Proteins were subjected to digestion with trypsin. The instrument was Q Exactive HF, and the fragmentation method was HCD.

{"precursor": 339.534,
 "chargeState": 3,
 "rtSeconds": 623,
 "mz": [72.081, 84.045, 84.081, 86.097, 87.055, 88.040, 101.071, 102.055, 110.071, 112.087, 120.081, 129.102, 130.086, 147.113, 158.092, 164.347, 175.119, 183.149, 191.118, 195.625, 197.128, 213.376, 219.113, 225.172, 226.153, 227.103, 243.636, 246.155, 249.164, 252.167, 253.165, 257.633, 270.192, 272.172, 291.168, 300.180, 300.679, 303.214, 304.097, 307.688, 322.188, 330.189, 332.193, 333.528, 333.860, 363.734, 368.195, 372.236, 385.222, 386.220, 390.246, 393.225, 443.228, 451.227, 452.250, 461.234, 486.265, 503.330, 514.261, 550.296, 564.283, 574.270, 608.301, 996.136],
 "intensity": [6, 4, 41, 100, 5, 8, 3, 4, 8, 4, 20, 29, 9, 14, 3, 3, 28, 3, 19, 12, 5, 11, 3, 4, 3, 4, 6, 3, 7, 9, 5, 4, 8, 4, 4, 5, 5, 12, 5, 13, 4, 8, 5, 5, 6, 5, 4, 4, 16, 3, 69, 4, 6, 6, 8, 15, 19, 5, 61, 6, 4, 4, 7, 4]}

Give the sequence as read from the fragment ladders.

The neutral mass of the precursor (m/z 339.534, 3+) is 1015.580 Da.

y-ion series, C-terminus onward, starting at 19.018 (water plus a proton):
y1 175.119: +156.101 = R
y2 303.214: +128.095 = K
y3 390.246: +87.032 = S
y4 503.330: +113.084 = L/I
How far from the last y ion to MH+? 513.26 = residues not identified by this step

b series from the N-terminal end, starting value H+ (1.007):
b2 270.192: +269.185 = possibly L/I + R (order not shown)
b3 385.222: +115.030 = D
b4 514.261: +129.039 = E

From these steps alone: [gap 269.185]DELSKR. Leu and Ile weigh the same, so both are written L.

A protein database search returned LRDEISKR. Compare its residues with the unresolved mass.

LR weighs 269.185, for the gap of 269.185.
Whole peptide: calculated 1015.577 Da, measured 1015.580.

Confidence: 99%
Peak identities: 175.119 is y1, 303.214 is y2, 390.246 is y3, 195.625 is y3(2+), 503.330 is y4, 252.167 is y4(2+), 452.250 is y7(2+), 270.192 is b2, 385.222 is b3, 514.261 is b4, 257.633 is b4(2+), 158.092 is y1-NH3, 372.236 is y3-H2O, 307.688 is y5-H2O(2+), 253.165 is b2-NH3, 368.195 is b3-NH3, 486.265 is a4, 333.528 is precursor-H2O(3+), 333.860 is precursor-NH3(3+), 84.045 is imm. E-H2O, 84.081 is imm. K-NH3, 86.097 is imm. L/I, 88.040 is imm. D, 102.055 is imm. E, 112.087 is imm. R-NH3